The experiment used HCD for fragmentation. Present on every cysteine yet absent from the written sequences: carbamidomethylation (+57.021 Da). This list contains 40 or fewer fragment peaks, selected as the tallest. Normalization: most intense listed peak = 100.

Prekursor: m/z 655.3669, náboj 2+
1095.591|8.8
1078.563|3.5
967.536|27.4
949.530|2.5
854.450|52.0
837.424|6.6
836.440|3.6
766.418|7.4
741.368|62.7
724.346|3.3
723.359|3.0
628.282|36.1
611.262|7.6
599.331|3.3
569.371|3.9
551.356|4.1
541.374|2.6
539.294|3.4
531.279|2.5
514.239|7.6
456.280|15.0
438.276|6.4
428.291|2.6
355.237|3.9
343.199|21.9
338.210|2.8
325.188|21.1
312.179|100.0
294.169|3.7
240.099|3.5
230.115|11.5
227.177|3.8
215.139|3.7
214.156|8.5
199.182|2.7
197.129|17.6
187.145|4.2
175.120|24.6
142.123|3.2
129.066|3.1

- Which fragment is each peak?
  y1 = 175.120, a2 = 187.145, b2-H2O = 197.129, int. LL-CO = 199.182, b2 = 215.139, int. LL = 227.177, int. TQ = 230.115, y2-H2O = 294.169, y2 = 312.179, b3-H2O = 325.188, b3 = 343.199, int. QLL = 355.237, a4 = 428.291, b4-H2O = 438.276, b4 = 456.280, y4 = 514.239, y9-H2O²⁺ = 539.294, a5 = 541.374, b5-H2O = 551.356, b5 = 569.371, y5 = 628.282, y6-H2O = 723.359, y6-NH3 = 724.346, y6 = 741.368, y7-H2O = 836.440, y7-NH3 = 837.424, y7 = 854.450, y8-H2O = 949.530, y8 = 967.536, y9-NH3 = 1078.563, y9 = 1095.591

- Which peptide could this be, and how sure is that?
  LTQLLLNSDHR
Reliability: 99%

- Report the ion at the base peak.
  The ion at m/z 312.179 is y2, corresponding to the last 2 residues (HR), charge 1+.

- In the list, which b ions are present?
  b2, b3, b4 and b5.